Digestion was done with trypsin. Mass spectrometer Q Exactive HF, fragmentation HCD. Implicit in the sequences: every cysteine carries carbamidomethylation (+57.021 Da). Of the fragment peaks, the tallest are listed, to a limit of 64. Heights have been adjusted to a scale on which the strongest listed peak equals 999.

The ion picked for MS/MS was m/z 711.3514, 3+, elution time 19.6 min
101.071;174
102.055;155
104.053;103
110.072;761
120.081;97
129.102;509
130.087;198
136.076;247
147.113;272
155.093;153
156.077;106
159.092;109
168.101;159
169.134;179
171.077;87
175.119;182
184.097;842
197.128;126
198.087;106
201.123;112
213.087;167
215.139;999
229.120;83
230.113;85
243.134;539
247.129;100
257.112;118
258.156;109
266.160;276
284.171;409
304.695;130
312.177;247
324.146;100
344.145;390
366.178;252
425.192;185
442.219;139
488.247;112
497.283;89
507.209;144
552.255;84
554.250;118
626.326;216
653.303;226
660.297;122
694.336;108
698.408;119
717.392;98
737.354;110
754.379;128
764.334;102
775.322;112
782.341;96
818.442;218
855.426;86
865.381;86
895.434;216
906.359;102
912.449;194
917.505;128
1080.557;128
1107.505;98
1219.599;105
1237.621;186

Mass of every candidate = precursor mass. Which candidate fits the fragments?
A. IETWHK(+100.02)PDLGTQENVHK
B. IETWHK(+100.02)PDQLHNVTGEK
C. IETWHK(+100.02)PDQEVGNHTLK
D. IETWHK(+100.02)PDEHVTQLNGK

The answer is A.

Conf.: high
Peak labels:
101.07  Q immonium
102.06  E immonium
110.07  H immonium
129.10  y1-H2O
130.09  y1-NH3
147.11  y1
159.09  W immonium
215.14  a2
243.13  b2
266.16  y2-H2O
284.17  y2
425.19  internal TWH
497.28  y4
552.26  internal WHK(+100.02)
554.25  b8²⁺
626.33  y5
653.30  internal TWHK(+100.02)
737.35  y6-NH3
754.38  y6
855.43  y7
895.43  b6
912.45  y8
1107.51  b8
1219.60  y11-H2O
1237.62  y11